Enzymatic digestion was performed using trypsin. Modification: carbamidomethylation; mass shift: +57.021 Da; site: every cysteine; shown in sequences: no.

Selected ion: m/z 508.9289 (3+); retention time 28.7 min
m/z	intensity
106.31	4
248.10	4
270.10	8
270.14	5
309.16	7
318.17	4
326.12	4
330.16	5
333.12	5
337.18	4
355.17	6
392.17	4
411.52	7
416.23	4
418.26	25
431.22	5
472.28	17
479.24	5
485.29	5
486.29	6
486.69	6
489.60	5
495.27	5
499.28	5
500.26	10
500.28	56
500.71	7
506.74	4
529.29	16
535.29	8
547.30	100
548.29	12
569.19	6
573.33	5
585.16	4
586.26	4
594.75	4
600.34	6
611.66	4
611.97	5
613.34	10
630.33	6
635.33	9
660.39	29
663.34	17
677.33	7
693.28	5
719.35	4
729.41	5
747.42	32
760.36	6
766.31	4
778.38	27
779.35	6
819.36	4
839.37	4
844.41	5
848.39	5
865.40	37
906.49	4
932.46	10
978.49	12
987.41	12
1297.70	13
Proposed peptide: IRTEYDSIEGTIK (confidence 99%)
Elemental formula: C66H109N17O24; Calculated monoisotopic mass: 1523.7831 Da; Intensity explained: 55%; Cleavages seen: 6 of 12; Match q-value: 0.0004; Observed mass: 1523.765 Da
Peak identities: 418.26 = y4 | 472.28 = a4 | 500.28 = b4 | 529.29 = y5-H2O | 547.30 = y5 | 660.39 = y6 | 663.34 = b5 | 729.41 = y7-H2O | 747.42 = y7 | 760.36 = b6-H2O | 778.38 = b6 | 865.40 = b7 | 978.49 = b8